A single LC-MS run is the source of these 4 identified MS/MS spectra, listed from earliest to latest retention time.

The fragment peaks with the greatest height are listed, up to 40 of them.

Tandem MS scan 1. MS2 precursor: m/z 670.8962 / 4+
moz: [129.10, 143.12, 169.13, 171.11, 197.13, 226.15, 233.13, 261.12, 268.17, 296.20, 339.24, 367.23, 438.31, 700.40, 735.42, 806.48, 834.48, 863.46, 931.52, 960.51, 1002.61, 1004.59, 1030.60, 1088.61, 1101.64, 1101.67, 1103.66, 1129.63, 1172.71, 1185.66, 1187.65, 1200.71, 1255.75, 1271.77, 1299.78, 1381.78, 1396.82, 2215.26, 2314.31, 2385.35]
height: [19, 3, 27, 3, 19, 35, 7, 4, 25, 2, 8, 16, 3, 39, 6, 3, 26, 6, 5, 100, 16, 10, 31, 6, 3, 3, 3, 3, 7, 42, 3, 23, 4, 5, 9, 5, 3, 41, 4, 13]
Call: VPVAVPVDRPVAVPVPKPYPVEVTR [very strong]
Neutral mass: 2679.556 Da
Labelled peaks: 700.40 is y6 | 863.46 is y7 | 960.51 is y8 | 1088.61 is y9 | 1185.66 is y10 | 1381.78 is y12 | 2215.26 is y20 | 2314.31 is y21 | 2385.35 is y22 | 197.13 is b2 | 296.20 is b3 | 367.23 is b4 | 1030.60 is b10 | 1200.71 is b12 | 1299.78 is b13 | 1396.82 is b14 | 169.13 is a2 | 339.24 is a4 | 1002.61 is a10 | 1172.71 is a12 | 1271.77 is a13 | 143.12 is VA-CO internal | 171.11 is VA internal | 226.15 is PK internal | 233.13 is PY-CO internal | 261.12 is PY internal | 268.17 is PVA internal

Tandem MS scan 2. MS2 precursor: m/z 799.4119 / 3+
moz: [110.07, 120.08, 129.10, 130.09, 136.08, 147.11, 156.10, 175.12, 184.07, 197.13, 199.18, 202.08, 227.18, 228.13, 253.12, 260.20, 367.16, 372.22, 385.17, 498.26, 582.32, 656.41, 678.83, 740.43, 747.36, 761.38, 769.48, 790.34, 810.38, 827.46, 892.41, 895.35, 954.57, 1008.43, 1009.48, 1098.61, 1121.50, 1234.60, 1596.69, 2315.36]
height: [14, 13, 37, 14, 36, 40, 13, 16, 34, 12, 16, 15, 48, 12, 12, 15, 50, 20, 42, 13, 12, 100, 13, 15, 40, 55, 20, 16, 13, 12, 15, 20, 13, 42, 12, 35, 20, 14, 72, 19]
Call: [-17.0265]-QLC[+57.0215]QMHNIIITAYSPLASPGAK [strong]
Neutral mass: 2395.214 Da
Labelled peaks: 147.11 is y1 | 372.22 is y4 | 740.43 is y8 | 827.46 is y9 | 895.35 is b7 | 1008.43 is b8 | 1121.50 is b9 | 1234.60 is b10 | 129.10 is y1-H2O | 130.09 is y1-NH3 | 197.13 is a2 | 110.07 is H immonium | 136.08 is Y immonium

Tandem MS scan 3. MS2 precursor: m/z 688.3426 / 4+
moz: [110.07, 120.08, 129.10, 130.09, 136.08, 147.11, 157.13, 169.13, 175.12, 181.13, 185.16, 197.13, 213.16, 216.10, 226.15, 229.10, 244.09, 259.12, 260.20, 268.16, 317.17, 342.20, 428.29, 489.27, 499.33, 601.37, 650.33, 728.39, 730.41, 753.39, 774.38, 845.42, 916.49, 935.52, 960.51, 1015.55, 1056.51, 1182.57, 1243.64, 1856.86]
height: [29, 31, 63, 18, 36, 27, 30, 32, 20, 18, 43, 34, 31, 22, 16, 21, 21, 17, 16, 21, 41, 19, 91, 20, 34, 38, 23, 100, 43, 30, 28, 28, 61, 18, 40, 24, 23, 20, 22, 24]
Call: IVEFLQSMNEISAMTGDGVNDAPALK [strong]
Neutral mass: 2749.341 Da
Labelled peaks: 147.11 is y1 | 260.20 is y2 | 428.29 is y4 | 499.33 is y5 | 728.39 is y7 | 1056.51 is y11 | 213.16 is b2 | 342.20 is b3 | 489.27 is b4 | 730.41 is b6 | 129.10 is y1-H2O | 130.09 is y1-NH3 | 185.16 is a2 | 120.08 is F immonium

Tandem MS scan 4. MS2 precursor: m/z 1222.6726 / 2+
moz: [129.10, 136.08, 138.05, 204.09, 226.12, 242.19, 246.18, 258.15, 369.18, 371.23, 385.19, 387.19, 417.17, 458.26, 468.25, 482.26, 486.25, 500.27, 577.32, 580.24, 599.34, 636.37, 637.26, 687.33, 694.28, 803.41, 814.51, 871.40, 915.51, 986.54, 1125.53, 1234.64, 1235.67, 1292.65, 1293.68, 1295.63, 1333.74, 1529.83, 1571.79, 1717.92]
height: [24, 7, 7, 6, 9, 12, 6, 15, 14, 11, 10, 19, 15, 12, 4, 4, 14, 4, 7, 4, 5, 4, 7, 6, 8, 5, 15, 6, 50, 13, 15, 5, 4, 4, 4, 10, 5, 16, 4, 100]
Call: VETGVLKPGMVVTFAPAGLTTEVK [strong]
Neutral mass: 2443.331 Da
Labelled peaks: 246.18 is y2 | 577.32 is y5 | 915.51 is y9 | 986.54 is y10 | 1234.64 is y12 | 1333.74 is y13 | 1717.92 is y17 | 387.19 is b4 | 486.25 is b5 | 599.34 is b6 | 1529.83 is b15 | 129.10 is y1-H2O | 458.26 is y4-H2O | 369.18 is b4-H2O | 468.25 is b5-H2O | 226.12 is PAG internal | 242.19 is LK internal | 258.15 is TGV internal

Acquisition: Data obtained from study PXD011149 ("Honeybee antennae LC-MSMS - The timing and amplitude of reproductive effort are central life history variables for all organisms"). Sample organism: Apis mellifera. The digest was prepared with trypsin. Data were collected on Q Exactive.